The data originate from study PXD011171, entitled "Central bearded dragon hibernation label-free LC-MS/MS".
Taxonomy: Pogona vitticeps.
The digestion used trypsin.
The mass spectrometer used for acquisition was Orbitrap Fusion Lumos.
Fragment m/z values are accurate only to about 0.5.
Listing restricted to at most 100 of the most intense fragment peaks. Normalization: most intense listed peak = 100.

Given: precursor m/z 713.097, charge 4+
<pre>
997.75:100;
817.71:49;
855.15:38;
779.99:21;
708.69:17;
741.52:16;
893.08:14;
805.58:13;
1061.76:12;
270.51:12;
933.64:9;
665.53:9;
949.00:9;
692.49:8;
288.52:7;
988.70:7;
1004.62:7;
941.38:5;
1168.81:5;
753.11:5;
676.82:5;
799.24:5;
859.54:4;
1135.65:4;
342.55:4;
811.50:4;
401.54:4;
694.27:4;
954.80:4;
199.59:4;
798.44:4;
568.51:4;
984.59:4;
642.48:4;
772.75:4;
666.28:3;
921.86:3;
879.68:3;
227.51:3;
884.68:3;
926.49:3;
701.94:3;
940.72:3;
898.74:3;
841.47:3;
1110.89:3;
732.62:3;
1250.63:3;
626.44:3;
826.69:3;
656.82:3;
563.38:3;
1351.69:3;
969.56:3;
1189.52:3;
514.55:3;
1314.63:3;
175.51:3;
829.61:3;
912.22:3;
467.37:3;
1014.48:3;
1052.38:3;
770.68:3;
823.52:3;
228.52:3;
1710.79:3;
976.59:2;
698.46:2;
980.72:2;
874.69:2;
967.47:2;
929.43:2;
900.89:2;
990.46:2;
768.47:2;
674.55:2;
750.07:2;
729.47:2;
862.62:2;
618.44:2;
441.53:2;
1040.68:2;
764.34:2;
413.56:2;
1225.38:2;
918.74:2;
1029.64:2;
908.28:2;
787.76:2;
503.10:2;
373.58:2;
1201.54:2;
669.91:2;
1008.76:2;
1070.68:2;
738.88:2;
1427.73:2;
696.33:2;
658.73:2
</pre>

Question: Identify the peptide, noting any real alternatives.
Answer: SSLLLDVKPWDDETDMAKLEEC[+57.0215]VR [99%]

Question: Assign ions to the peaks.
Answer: 563.38 -> y4, 692.49 -> y5, 805.58 -> y6, 933.64 -> y7, 467.37 -> y7(2+), 1004.62 -> y8, 1351.69 -> y11, 1710.79 -> y14, 949.00 -> y15(2+), 997.75 -> y16(2+), 665.53 -> y16(3+), 1061.76 -> y17(2+), 1168.81 -> y19(2+), 1225.38 -> y20(2+), 855.15 -> y21(3+), 514.55 -> b5, 750.07 -> b13(2+)